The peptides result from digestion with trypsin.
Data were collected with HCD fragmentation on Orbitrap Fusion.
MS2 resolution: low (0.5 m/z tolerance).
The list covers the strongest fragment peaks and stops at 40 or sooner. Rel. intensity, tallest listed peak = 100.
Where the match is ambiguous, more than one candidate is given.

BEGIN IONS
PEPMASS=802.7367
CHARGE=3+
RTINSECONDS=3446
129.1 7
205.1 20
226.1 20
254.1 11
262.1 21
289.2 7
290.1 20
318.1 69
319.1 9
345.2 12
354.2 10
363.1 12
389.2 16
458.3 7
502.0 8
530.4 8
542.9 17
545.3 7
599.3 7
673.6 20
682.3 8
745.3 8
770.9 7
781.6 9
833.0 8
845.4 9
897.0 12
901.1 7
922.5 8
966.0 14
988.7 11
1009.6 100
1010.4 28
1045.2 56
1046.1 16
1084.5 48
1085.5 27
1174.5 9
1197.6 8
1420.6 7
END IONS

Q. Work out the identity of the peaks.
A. y3 +AAK 289.2 | y5 +IQ 530.4 | y9++ 502.0 | y11 +GD 1174.5 | y13 +FV 1420.6 | y15++ +ML 833.0 | y16++ +Q 897.0 | y18++ +PQ 1009.6 | y18+++ 673.6 | y19++ +A 1045.2 | b2 +M(+15.99)G 205.1 | b3 +I 318.1 | b4 +A 389.2 | y1-H2O 129.1 | a3 290.1 | a8 845.4

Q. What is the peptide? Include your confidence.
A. M(+15.99)GIAPQQMLFVGDSRNDIQAAK
Certainty: confident, 99%

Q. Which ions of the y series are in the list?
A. y3, y5, y9, y11, y13, y15, y16, y18 and y19.

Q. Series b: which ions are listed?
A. b2, b3 and b4.